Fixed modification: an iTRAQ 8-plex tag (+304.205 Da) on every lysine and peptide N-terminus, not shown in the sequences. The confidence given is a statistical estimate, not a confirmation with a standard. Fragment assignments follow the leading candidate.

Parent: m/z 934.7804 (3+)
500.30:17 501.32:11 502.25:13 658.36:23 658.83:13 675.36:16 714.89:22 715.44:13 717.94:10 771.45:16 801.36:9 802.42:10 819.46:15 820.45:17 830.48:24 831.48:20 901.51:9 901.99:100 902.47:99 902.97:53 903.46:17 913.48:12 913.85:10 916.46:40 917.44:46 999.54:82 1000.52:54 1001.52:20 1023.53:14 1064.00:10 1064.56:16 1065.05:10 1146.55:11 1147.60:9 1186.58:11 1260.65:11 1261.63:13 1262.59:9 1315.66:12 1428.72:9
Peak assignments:
500.30 y8^2
658.36 y5-NH3 or b8^2
675.36 y5
714.89 b9^2
771.45 b10^2 or y6-NH3
819.46 b11-H2O^2
901.99 b12^2
902.47 y7
999.54 y8
1000.52 y8 isotope
1023.53 b6
1064.00 b15^2
1146.55 y9
1147.60 y9 isotope
1186.58 b7
1260.65 y10
1315.66 b8
1428.72 b9
First choice: EQ(deam)QNAFYEILNM(ox)PNLNEEQR selected as M+1
Chance of being right: 40%
Next best: EQQN(deam)AFYEILNM(ox)PN(deam)LNEEQR (10%); EQ(deam)QNAFYEILNM(ox)PN(deam)LNEEQR (10%); EQQ(deam)NAFYEILNM(ox)PN(deam)LNEEQR (10%)

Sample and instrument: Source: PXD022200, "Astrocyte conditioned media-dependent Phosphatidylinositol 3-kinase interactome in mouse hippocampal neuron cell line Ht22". Organism of origin: Mus musculus. The study asks which proteins bind neuronal PI3K in response to astrocyte-secreted signals. Sample conditions: strain: Ht22; material: cells; extract: PI3K p85 immunoprecipitate; mixed channels: astrocyte conditioned media x3, cell-free media x3, blocking-peptide negative control. Digested with trypsin. Spectra from Orbitrap Fusion, fragmentation method CID. Fragment m/z values are accurate only to about 0.5.